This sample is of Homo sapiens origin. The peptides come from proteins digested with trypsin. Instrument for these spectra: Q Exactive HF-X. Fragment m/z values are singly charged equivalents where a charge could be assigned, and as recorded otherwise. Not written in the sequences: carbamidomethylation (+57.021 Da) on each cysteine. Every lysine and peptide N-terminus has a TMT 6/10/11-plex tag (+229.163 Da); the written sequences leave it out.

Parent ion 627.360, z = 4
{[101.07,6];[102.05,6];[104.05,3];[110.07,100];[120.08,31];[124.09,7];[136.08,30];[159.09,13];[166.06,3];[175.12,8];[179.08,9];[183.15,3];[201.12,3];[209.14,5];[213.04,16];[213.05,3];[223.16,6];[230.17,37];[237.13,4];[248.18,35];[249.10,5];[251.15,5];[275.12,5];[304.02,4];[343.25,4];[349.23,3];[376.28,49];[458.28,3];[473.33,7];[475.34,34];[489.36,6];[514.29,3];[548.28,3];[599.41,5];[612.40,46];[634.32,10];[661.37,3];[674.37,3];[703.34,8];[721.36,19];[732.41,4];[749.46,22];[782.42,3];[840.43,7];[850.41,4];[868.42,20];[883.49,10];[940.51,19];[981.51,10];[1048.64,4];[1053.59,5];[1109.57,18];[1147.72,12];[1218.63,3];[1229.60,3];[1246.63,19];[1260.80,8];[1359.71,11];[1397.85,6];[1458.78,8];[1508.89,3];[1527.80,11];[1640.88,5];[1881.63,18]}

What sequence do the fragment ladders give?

From precursor m/z 627.360 and charge 4+, the neutral mass comes to 2505.411 Da.

y series read C-terminus first; origin at water plus a proton (19.018):
y1 376.28: +357.26 = K(+229.16)
y2 475.34: +99.06 = V
y3 612.40: +137.06 = H
y4 749.46: +137.06 = H
y? 1048.64: +299.18 = a gap that may be L/I + W (this step gives no order)
y? 1147.72: +99.08 = V
y? 1260.80: +113.08 = L/I
y? 1397.85: +137.05 = H
Between the last y ion and the whole peptide (MH+): 1108.57 = an unread stretch

b series (read from the N-terminus; start 1.007, a proton):
b? 634.32: +633.31 = an unread stretch
b? 721.36: +87.04 = S
b? 868.42: +147.06 = F
b? 981.51: +113.09 = L/I
b? 1109.57: +128.06 = Q
b? 1246.63: +137.06 = H
b? 1359.71: +113.08 = L/I
b? 1458.78: +99.07 = V

So far the sequence reads {633.31}SFLQHLV{299.18}HHVK, with masses in place of the unread parts. Each L may be isoleucine.

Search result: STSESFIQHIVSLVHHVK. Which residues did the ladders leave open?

[TMT6plex]-STSE weighs 633.317, for the gap of 633.31.
SLV weighs 299.185, for the gap of 299.18.
Whole peptide: calculated 2505.411 Da, measured 2505.411.

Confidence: 0.99
Fragment annotation: y1 376.28, y2 475.34, y3 612.40, y4 749.46, y7 1048.64, y8 1147.72, y9 1260.80, y10 1397.85, b4 634.32, b5 721.36, b6 868.42, b7 981.51, b8 1109.57, b9 1246.63, b10 1359.71, b11 1458.78, y11-NH3 1508.89, b5-H2O 703.34, b6-H2O 850.41, b9-NH3 1229.60, b12-H2O 1527.80, b13-H2O 1640.88, a6 840.43, a9 1218.63, int. SL 201.12, int. VH-CO 209.14, int. HI-CO 223.16, int. VH 237.13, int. HI 251.15, int. HH 275.12, Q immonium 101.07, E immonium 102.05, H immonium 110.07, F immonium 120.08, tag ion 230.17